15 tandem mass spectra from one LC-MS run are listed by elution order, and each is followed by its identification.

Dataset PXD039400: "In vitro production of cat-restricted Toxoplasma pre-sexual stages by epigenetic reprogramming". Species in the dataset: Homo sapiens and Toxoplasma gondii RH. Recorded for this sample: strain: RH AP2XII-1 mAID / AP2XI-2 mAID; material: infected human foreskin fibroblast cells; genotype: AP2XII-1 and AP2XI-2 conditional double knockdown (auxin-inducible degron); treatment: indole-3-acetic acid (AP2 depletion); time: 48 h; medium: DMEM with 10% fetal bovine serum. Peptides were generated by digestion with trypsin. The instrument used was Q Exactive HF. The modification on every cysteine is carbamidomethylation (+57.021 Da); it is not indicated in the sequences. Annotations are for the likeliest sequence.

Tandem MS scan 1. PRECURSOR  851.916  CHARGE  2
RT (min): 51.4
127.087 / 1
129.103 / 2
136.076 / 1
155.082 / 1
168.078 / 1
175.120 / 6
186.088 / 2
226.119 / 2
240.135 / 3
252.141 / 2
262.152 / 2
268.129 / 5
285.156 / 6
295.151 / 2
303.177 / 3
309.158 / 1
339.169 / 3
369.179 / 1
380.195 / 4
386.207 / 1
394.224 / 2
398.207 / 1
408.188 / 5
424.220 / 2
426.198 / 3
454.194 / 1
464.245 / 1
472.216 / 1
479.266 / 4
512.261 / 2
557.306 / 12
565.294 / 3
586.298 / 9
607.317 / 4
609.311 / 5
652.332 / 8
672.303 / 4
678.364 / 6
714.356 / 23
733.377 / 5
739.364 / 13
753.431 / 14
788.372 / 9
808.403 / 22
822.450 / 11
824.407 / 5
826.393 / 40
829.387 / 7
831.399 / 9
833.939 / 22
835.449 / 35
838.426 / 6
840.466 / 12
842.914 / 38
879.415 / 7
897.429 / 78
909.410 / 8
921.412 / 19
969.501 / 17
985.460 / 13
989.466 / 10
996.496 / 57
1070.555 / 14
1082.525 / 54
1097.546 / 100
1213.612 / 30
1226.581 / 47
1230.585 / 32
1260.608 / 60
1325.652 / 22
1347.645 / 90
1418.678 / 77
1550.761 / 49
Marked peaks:
ion	m/z
y1	175.120
y2	262.152
y4	464.245
y5	565.294
y6	652.332
y7	739.364
y8	826.393
y9	897.429
y10	996.496
y11	1097.546
y12	1260.608
y13	1347.645
y14	1418.678
b2	186.088
b3	285.156
y9-H2O	879.415
b2-H2O	168.078
b3-NH3	268.129
b4-NH3	339.169
b5-NH3	426.198
p-H2O^2	842.914
imm Y	136.076
Leading candidate: QGVASYTVASSSTTTSR
Match confidence: 99%
Alternative assignments: none close
Calculated mass: 1701.8170 Da

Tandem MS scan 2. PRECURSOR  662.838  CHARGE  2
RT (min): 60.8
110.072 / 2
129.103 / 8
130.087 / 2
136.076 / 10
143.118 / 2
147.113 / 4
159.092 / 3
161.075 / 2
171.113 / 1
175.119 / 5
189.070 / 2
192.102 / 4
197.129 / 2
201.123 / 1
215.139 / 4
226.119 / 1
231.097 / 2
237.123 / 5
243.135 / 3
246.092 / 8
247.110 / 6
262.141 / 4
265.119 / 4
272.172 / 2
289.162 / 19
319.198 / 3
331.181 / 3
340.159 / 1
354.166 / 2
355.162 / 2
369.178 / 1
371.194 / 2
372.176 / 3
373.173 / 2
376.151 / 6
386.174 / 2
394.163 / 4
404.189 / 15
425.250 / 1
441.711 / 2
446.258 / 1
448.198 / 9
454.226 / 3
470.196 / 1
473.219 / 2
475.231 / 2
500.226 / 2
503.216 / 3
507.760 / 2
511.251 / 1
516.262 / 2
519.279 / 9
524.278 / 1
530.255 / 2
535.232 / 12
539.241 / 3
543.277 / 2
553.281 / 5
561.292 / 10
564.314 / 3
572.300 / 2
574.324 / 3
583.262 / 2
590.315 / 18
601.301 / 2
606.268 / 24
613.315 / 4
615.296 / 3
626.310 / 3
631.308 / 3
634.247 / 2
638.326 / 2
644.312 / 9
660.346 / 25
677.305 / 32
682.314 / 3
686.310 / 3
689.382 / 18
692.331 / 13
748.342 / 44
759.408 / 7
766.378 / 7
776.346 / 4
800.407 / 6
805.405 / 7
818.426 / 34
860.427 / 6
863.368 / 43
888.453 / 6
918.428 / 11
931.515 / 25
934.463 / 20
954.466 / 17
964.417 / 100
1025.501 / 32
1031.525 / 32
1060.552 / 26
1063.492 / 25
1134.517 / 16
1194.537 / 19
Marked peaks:
ion	m/z
y1	147.113
y3	319.198
y5	519.279
y6	590.315
y7	689.382
y8	818.426
y9	931.515
y10	1060.552
b2	265.119
b3	394.163
y1-H2O	129.103
y1-NH3	130.087
y2-NH3	201.123
y6-H2O	572.300
b2-H2O	247.110
b3-H2O	376.151
a2	237.123
int EIE-H2O	354.166
int EVAA	371.194
int EIE	372.176
int AAET	373.173
imm Y	136.076
Leading candidate: YTEIEVAAETAK
Match confidence: 99%
Alternative assignments: none close
Calculated mass: 1323.6558 Da
Another precursor seems to contribute: KMEEIMIGEDK, 2+, precursor 661.82. Ions: y2 262.141, y5 561.292, y6 692.331, y8 934.463, y10 1194.537

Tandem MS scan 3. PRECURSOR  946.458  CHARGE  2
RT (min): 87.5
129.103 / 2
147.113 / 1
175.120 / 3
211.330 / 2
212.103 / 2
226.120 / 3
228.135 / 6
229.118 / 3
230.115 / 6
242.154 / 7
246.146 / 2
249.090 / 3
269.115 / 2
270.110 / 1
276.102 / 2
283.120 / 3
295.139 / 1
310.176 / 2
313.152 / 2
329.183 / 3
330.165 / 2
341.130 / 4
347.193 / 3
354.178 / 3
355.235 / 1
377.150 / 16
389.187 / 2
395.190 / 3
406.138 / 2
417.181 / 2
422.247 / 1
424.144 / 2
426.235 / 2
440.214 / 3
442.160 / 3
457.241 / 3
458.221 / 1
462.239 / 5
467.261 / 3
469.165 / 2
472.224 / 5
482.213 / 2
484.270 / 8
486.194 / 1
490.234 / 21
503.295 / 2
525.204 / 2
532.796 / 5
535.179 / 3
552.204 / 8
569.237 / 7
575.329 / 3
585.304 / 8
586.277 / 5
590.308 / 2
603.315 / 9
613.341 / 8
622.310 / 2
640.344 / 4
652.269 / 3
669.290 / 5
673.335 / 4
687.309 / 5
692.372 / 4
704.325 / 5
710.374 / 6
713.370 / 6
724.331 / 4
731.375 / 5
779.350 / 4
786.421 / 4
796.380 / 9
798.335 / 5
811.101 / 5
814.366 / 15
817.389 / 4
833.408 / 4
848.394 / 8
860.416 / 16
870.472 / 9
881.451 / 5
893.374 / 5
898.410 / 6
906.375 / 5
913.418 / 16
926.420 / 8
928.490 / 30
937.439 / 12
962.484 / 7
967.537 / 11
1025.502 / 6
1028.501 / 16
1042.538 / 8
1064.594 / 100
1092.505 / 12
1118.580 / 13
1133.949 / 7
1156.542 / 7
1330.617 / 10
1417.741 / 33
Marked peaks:
ion	m/z
y2	246.146
y3	347.193
y7	704.325
b2	249.090
b3	377.150
b4	490.234
b5	603.315
b6	731.375
b7	860.416
y2-H2O	228.135
y2-NH3	229.118
y3-H2O	329.183
y3-NH3	330.165
y4-H2O	458.221
y8-H2O	814.366
b3-CH4SO	313.152
b4-CH4SO	426.235
b4-H2O	472.224
b5-H2O	585.304
b6-H2O	713.370
b9-H2O	1042.538
a4	462.239
int QLL	355.235
int M(ox)QL	389.187
Leading candidate: TM(ox)QLLQETVQGNGETQV
Match confidence: 99%
Alternative assignments: none close
Calculated mass: 1890.8993 Da

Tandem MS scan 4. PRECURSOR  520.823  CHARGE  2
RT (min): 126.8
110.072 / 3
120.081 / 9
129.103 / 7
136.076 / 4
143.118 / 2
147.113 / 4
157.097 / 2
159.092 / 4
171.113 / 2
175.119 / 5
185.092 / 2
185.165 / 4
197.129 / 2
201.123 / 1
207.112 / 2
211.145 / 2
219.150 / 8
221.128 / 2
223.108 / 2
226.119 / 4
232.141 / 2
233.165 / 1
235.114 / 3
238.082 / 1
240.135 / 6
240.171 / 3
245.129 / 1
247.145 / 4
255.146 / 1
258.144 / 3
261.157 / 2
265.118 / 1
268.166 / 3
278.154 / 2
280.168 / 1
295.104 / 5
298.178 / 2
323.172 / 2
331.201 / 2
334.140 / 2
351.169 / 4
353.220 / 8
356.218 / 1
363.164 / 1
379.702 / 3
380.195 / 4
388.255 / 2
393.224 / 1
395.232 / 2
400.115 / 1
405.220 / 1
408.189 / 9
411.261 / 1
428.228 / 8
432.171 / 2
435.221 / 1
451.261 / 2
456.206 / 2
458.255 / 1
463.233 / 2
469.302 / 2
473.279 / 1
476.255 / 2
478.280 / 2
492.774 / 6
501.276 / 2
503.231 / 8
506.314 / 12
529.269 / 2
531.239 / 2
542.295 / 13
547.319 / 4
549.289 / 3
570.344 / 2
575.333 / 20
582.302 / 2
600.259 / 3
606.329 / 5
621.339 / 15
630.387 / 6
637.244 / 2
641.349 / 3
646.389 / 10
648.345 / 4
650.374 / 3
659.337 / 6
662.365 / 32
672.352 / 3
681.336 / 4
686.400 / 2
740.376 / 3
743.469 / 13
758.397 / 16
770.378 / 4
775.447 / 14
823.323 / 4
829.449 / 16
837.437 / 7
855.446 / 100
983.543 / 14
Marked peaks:
ion	m/z
y1	147.113
y3	388.255
y5	630.387
y6	743.469
b2	185.092
b3	298.178
b4	411.261
y1-H2O	129.103
y2-NH3	258.144
b3-H2O	280.168
a2	157.097
Leading candidate: SPLLLELQK
Match confidence: 90%
Alternative assignments: none close
Calculated mass: 1039.6277 Da
Another precursor seems to contribute: VFVLDKPHDLFAR, 3+, precursor 519.63. Ions: y1 175.119, b2 247.145, y3 393.224, y4 506.314, y5 621.339, y6 758.397, y7 855.446, y8 983.543

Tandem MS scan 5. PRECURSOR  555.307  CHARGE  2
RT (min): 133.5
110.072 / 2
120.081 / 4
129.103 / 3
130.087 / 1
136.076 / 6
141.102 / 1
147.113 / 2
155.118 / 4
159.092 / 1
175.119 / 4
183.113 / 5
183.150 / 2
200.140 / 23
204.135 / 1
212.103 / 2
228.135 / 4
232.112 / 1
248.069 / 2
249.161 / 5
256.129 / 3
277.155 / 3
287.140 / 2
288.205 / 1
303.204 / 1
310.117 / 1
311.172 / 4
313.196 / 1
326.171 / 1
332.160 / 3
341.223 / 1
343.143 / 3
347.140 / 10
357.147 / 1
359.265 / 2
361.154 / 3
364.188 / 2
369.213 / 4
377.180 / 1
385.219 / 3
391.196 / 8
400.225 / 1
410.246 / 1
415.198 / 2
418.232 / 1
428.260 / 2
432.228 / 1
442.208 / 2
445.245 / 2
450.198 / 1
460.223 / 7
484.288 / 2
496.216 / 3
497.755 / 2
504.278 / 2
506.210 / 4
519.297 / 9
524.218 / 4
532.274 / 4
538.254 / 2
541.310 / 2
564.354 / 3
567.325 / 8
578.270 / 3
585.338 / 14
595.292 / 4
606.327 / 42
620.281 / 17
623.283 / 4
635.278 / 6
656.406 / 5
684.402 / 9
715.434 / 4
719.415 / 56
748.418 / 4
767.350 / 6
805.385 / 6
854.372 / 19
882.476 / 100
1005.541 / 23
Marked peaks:
ion	m/z
y1	147.113
y3	359.265
y4	519.297
y5	606.327
y6	719.415
y7	882.476
b2	228.135
b3	391.196
b4	504.278
y1-H2O	129.103
y1-NH3	130.087
a2	200.140
int SC	248.069
int LY-CO	249.161
int LY	277.155
int LSC-H2O	343.143
int SCV	347.140
int LSC	361.154
int YLS	364.188
int LSCV	460.223
int YLSC	524.218
imm Y	136.076
Leading candidate: NLYLSCVLK
Match confidence: 99%
Alternative assignments: none close
Calculated mass: 1108.5951 Da

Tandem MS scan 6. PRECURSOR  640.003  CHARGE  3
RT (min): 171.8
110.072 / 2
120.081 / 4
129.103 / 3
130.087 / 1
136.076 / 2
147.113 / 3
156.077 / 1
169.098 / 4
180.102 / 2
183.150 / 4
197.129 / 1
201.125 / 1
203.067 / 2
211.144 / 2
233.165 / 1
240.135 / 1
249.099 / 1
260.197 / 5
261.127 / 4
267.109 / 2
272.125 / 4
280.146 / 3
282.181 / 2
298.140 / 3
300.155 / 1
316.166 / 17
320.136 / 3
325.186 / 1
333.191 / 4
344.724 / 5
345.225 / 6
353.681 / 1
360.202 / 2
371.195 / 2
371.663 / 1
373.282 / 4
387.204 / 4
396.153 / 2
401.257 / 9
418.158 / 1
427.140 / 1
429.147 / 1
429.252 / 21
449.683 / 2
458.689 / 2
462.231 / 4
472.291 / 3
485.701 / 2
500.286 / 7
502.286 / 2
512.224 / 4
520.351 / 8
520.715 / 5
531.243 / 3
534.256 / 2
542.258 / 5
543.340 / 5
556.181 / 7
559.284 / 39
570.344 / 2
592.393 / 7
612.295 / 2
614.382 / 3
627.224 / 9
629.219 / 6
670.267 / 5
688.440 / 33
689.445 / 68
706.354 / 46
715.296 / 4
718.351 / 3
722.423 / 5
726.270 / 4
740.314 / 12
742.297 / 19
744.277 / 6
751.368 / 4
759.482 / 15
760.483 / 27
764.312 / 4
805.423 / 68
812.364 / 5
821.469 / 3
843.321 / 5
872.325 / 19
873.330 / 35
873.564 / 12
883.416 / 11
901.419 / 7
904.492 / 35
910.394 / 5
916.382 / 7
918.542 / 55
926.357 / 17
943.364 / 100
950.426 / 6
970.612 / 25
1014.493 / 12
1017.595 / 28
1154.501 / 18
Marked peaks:
ion	m/z
y3	333.191
y4	462.231
y5	559.284
y5^2	280.146
y6	706.354
y6^2	353.681
y7	805.423
y8	904.492
b3	272.125
b4	371.195
y3-NH3	316.166
y5-NH3	542.258
y9-H2O^2	500.286
b10-H2O	883.416
int AEV	300.155
imm F	120.081
Leading candidate: AAEVLDSGSALVVFPEGTR
Match confidence: 99%
Alternative assignments: none close
Calculated mass: 1916.9844 Da

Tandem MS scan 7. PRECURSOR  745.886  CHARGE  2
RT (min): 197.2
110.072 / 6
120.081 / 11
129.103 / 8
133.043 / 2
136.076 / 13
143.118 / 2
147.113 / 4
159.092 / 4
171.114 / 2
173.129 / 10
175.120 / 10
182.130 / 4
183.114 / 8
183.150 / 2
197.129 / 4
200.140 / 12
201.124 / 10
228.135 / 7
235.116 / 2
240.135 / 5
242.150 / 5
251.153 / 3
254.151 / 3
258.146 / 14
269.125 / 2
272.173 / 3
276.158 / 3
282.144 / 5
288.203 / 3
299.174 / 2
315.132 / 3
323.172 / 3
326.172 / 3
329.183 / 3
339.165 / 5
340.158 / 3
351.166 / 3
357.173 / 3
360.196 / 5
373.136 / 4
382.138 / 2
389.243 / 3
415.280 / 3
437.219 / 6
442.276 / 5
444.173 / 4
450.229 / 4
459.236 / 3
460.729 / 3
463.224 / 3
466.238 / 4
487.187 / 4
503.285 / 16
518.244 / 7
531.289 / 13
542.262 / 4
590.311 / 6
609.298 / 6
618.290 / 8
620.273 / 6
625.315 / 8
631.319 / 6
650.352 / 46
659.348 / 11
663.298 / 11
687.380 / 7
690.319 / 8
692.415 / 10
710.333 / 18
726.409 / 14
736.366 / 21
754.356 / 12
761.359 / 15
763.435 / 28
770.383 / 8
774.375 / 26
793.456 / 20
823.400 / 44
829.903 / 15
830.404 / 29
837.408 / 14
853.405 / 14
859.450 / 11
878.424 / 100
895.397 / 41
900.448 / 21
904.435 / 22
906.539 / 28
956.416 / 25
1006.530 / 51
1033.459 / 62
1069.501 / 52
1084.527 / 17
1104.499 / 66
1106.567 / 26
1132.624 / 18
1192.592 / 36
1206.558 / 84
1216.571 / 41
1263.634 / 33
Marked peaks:
ion	m/z
y1	147.113
y2	276.158
y3	389.243
y5	503.285
y6	650.352
y7	763.435
y9	1006.530
y11	1192.592
y12	1263.634
b2	228.135
b3	299.174
b6	542.262
y1-H2O	129.103
y2-H2O	258.146
b3-NH3	282.144
b4-NH3	339.165
b7-H2O	710.333
b8-H2O	823.400
b11-H2O	1084.527
a2	200.140
int AGEG	315.132
imm F	120.081
imm W	159.092
Leading candidate: QVAGEGWIFGGLEK
Match confidence: 99%
Alternative assignments: none close
Calculated mass: 1489.7565 Da

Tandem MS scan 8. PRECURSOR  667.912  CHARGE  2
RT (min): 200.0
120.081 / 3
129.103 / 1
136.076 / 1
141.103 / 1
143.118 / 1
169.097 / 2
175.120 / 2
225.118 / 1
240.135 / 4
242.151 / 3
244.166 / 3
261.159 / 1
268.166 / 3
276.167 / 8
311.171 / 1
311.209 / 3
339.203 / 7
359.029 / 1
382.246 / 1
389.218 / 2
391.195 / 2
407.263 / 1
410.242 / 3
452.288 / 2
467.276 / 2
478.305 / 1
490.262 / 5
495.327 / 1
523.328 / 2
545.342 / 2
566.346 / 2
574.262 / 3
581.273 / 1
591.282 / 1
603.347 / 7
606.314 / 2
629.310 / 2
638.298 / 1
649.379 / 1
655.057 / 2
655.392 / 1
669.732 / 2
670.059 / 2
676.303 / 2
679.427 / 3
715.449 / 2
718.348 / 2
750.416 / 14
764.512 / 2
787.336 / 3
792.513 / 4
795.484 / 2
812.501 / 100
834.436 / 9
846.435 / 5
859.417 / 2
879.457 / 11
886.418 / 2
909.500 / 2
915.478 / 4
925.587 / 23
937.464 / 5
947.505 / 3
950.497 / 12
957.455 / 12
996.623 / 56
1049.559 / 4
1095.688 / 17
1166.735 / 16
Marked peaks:
ion	m/z
y1	175.120
y5	545.342
y7	715.449
y8	812.501
y9	925.587
y10	996.623
y11	1095.688
y12	1166.735
b2	169.097
b3	240.135
b4	339.203
b5	410.242
b6	523.328
a2	141.103
a4	311.209
a5	382.246
a6	495.327
int AVA	242.151
int PAV	268.166
int PAVAL	452.288
Leading candidate: APAVALPAVSILGR
Match confidence: 99%
Alternative assignments: none close
Calculated mass: 1333.8082 Da

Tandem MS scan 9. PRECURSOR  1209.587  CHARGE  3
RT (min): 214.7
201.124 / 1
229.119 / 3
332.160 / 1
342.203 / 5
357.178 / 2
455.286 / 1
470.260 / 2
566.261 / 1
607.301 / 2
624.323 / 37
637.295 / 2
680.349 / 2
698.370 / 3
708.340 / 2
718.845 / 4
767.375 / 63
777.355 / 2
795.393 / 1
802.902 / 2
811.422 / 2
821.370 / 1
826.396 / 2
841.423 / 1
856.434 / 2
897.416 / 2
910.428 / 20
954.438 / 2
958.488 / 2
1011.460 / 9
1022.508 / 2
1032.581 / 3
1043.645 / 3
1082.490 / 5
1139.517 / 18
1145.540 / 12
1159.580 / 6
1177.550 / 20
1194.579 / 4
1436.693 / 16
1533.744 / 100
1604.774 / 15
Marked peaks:
ion	m/z
y5	624.323
y8	897.416
y9	954.438
y10	1011.460
y11	1082.490
y12	1139.517
y15	1436.693
y15^2	718.845
y16	1533.744
y16^2	767.375
y17	1604.774
y17^2	802.902
b2	229.119
b3	342.203
b4	455.286
b6	698.370
y5-NH3	607.301
a2	201.124
int PAY	332.160
int LQD	357.178
int LLQD	470.260
int PAYAY	566.261
int PAYAYA	637.295
Leading candidate: DLLLQDLSAGDASSPAYAYAAPPSLGAGGASDPSHQR
Match confidence: 90%
Alternative assignments: none close
Calculated mass: 3625.7285 Da

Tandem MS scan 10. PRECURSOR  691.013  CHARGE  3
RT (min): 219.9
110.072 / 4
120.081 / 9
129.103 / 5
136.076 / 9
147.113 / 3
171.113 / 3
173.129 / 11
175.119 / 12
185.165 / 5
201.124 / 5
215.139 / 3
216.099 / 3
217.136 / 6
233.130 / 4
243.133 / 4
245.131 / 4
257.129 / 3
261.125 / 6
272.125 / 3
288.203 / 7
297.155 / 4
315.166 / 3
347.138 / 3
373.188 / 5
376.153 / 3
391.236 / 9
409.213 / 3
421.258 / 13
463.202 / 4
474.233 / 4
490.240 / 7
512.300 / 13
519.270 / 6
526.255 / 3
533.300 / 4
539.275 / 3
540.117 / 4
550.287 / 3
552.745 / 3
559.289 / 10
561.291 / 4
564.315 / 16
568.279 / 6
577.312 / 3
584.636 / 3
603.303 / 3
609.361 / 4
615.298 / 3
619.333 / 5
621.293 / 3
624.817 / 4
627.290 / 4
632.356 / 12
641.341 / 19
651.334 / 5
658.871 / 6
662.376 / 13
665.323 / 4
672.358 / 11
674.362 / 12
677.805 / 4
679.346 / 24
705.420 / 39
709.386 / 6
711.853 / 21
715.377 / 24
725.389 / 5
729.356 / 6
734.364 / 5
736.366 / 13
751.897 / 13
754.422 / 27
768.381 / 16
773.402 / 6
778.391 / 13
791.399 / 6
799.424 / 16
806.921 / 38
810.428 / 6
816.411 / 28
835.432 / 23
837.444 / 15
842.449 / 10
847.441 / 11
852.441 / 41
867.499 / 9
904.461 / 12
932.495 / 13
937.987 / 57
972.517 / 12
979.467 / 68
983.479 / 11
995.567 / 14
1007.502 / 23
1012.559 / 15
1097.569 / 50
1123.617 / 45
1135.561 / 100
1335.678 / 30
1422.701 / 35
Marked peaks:
ion	m/z
y1	175.119
y4	564.315
y5	679.346
y6	816.411
y7	979.467
y7^2	490.240
y9	1135.561
y9^2	568.279
y10^2	624.817
y11	1335.678
y12	1422.701
y12^2	711.853
y13^2	768.381
b2	201.124
b7	736.366
b7-CH4SO	672.358
a2	173.129
imm H	110.072
imm F	120.081
imm Y	136.076
Leading candidate: TVTSM(ox)LSSLGVYHDLFER
Match confidence: 99%
Alternative assignments: none close
Calculated mass: 2070.0092 Da
Another precursor seems to contribute: VAMIGSGM(ox)IGGTMGYLCALR, 3+, precursor 692.00. Ions: b2 171.113, y2 288.203, y4 519.270, b6 559.289, y5 632.356, y7 852.441, y8 983.479

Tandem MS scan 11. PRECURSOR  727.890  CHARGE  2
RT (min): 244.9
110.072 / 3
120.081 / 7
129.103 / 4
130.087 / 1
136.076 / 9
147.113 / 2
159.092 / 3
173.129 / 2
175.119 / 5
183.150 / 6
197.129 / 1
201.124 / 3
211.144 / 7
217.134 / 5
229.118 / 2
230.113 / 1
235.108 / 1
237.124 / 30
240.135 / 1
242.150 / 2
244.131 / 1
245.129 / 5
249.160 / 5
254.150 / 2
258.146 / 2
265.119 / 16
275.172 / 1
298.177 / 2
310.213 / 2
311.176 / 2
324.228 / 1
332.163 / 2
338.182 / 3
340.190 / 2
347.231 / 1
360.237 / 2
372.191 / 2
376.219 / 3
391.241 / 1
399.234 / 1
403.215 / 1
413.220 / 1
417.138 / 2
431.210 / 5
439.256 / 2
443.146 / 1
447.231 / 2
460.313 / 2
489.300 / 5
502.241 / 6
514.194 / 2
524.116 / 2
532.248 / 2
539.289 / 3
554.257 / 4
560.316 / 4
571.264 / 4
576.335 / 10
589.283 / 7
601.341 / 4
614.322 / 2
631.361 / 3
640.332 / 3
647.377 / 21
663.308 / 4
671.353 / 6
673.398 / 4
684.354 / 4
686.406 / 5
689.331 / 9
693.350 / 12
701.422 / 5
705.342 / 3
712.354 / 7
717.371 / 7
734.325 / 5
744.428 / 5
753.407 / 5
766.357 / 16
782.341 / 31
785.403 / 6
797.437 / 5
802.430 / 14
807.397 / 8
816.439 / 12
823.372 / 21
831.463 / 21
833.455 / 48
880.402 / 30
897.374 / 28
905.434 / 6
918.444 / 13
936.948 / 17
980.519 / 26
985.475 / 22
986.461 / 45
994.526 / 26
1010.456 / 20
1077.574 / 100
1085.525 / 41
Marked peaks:
ion	m/z
y1	147.113
y2	275.172
y3	376.219
y4	489.300
y5	576.335
y6	647.377
y7	833.455
y8	980.519
y9	1077.574
y9^2	539.289
b2	265.119
y1-H2O	129.103
y1-NH3	130.087
y2-NH3	258.146
a2	237.124
int PFW	431.210
imm F	120.081
imm Y	136.076
imm W	159.092
Leading candidate: TYLPFWASLTQK
Match confidence: 99%
Alternative assignments: none close
Calculated mass: 1453.7606 Da

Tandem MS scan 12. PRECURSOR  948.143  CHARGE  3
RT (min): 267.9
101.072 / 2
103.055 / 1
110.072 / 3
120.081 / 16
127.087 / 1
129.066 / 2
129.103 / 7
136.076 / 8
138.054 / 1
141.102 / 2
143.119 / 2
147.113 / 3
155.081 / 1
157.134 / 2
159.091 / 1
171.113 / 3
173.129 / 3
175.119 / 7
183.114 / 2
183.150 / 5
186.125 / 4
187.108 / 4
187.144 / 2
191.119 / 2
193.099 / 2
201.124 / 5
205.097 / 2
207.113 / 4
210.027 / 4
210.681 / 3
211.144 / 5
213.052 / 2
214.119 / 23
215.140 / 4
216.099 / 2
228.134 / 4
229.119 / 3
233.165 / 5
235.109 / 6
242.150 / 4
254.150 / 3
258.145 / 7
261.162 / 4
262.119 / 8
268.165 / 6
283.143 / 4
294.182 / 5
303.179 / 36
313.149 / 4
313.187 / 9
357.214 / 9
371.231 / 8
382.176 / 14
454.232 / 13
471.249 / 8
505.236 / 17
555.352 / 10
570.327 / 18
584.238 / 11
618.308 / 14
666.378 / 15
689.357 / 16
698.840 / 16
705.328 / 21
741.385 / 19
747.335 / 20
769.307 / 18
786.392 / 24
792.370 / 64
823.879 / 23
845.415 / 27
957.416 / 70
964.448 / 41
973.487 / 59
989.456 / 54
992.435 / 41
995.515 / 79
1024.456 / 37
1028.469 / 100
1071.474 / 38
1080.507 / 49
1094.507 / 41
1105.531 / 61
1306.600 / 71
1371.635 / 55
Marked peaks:
ion	m/z
y1	175.119
y2	303.179
y4^2	283.143
y8	957.416
y20^2	1080.507
b2	214.119
b3	313.187
b6	570.327
y7-CH4SO	792.370
y9-CH4SO	964.448
y12-CH4SO	1306.600
b7-NH3	666.378
a2	186.125
imm Q	101.072
imm F	120.081
Leading candidate: VNVSGLILAGSADFKNDLATSGM(ox)FDQR
Match confidence: 90%
Alternative assignments: none close
Calculated mass: 2841.3967 Da

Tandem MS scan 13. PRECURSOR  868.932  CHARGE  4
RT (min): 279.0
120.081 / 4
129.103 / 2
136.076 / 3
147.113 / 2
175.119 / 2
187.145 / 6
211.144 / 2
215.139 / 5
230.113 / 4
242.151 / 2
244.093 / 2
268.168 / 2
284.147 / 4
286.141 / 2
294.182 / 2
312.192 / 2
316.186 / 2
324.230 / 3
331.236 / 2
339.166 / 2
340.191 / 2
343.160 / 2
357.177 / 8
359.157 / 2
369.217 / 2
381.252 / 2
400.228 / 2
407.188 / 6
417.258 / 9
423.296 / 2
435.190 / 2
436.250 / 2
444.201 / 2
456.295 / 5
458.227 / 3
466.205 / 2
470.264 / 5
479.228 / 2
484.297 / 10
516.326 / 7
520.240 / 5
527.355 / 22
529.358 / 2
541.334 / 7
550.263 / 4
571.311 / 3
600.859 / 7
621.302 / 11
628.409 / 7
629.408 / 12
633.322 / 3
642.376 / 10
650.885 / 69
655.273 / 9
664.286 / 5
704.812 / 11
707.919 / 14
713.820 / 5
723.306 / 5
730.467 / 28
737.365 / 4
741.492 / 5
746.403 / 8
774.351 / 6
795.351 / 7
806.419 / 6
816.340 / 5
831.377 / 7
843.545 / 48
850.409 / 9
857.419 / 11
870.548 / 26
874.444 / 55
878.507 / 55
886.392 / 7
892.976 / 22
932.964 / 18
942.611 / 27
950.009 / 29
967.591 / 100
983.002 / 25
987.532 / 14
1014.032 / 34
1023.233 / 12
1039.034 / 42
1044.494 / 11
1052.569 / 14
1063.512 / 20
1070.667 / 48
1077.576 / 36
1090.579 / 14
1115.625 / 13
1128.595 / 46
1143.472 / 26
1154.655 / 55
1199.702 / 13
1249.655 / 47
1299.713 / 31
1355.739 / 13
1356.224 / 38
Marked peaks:
ion	m/z
y1	147.113
y3	331.236
y5	527.355
y6	628.409
y7	741.492
y9	967.591
y9^2	484.297
b11	1143.472
b13^2	664.286
b14^2	713.820
b15^2	795.351
y1-H2O	129.103
b13-H2O^2	655.273
b14-H2O^2	704.812
imm F	120.081
imm Y	136.076
Leading candidate: IVCDGDSHTSAPSVYAIGDAVENFPELTPVAIK
Match confidence: 90%
Alternative assignments: none close
Calculated mass: 3471.6868 Da

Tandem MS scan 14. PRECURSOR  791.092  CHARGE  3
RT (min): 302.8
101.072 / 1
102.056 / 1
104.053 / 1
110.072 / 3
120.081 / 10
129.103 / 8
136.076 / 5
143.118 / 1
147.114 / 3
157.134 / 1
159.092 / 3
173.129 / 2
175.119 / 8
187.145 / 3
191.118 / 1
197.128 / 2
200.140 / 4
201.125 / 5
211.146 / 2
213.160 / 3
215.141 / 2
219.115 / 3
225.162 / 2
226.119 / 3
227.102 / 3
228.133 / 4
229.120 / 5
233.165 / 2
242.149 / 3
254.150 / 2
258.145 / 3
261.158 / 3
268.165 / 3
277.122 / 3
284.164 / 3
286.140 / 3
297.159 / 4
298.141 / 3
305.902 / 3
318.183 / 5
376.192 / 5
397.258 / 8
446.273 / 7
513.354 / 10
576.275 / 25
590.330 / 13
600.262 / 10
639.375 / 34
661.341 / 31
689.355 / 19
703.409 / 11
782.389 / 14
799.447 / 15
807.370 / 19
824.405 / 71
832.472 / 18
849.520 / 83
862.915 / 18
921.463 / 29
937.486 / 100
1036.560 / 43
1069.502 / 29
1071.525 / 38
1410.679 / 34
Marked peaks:
ion	m/z
y1	147.114
y3	397.258
y5	639.375
y7	849.520
b6	661.341
b7	824.405
b8	937.486
b9	1036.560
y1-H2O	129.103
b7-NH3	807.370
int VE-CO	201.125
int IP	211.146
int LV	213.160
int PQ	226.119
int VE	229.120
int QL	242.149
int PILEH	590.330
int PILEHL	703.409
imm Q	101.072
imm E	102.056
imm H	110.072
imm Y	136.076
Leading candidate: NHPQLAYLVEEDIPILEHLK
Match confidence: 90%
Alternative assignments: none close
Calculated mass: 2370.2583 Da

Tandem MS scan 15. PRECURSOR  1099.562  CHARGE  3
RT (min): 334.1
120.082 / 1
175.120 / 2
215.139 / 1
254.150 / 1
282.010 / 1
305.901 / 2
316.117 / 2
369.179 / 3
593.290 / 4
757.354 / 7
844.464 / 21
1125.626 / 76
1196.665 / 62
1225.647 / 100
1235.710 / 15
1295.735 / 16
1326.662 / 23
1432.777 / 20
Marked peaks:
ion	m/z
y1	175.120
y8	844.464
y11	1125.626
y12	1196.665
y13	1295.735
y14	1432.777
y23^2	1225.647
b3	316.117
int LT	215.139
imm F	120.082
Leading candidate: EEGVLTM(ox)APPVEFIFGMHVAPALPTGELATR
Match confidence: 90%
Alternative assignments: none close
Calculated mass: 3295.6621 Da